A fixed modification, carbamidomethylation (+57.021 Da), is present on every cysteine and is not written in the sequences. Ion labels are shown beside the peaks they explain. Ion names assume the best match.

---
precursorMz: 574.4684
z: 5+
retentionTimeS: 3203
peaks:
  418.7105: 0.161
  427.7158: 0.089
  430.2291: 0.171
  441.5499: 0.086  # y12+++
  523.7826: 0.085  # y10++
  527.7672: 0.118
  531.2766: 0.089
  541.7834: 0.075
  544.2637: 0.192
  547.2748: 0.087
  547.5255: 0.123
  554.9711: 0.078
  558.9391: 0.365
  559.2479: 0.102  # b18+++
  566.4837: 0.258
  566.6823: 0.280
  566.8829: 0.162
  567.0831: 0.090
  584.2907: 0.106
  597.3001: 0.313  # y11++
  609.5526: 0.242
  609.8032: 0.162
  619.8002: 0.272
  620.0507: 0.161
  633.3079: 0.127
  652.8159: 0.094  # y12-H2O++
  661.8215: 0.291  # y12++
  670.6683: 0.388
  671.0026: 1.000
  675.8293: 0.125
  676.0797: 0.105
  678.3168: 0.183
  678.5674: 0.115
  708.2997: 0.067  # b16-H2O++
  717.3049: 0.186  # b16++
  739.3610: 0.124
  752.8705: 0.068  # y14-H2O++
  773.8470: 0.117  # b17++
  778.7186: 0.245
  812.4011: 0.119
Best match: ASPALGSGHHDGSGDSLEM(+15.99)SSLDRAQAAK
Chance of being right: 60%
Measured neutral mass: 2867.306 Da

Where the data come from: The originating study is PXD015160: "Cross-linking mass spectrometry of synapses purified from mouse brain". Derived from Mus musculus. Digested with trypsin. The instrument in this experiment was LTQ Orbitrap; ions were fragmented by CID.